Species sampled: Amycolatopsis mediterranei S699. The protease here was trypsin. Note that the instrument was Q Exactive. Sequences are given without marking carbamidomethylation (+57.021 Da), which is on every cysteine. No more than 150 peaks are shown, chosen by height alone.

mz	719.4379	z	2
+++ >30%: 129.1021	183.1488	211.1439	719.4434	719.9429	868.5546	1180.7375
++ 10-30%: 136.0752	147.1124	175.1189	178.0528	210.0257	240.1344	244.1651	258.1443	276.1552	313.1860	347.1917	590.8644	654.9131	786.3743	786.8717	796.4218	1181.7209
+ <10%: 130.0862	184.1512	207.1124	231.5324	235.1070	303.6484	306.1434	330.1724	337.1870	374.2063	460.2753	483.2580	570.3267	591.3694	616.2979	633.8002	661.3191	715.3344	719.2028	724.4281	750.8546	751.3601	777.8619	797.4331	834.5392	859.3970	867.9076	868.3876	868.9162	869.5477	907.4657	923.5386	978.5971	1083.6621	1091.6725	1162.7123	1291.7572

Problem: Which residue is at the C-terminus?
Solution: K = lysine.

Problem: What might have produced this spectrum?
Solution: {"[+42.0106]-SKPSKPVVLIAEK": "99%"}

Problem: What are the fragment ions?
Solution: y1-H2O at 129.1021, y1-NH3 at 130.0862, y1 at 147.1124, b2-H2O at 240.1344, b2 at 258.1443, y2 at 276.1552, KPS internal at 313.1860, b3-H2O at 337.1870, y3 at 347.1917, y4 at 460.2753, b5 at 570.3267, y11²⁺ at 590.8644, y11²⁺ 13C at 591.3694, y12²⁺ at 654.9131, y8 at 868.5546, b9 at 978.5971, y10 at 1083.6621, b10 at 1091.6725, b11 at 1162.7123, y11 at 1180.7375, b12 at 1291.7572

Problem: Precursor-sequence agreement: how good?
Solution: The mass error is +0.7 ppm, as the calculated m/z is 719.4374.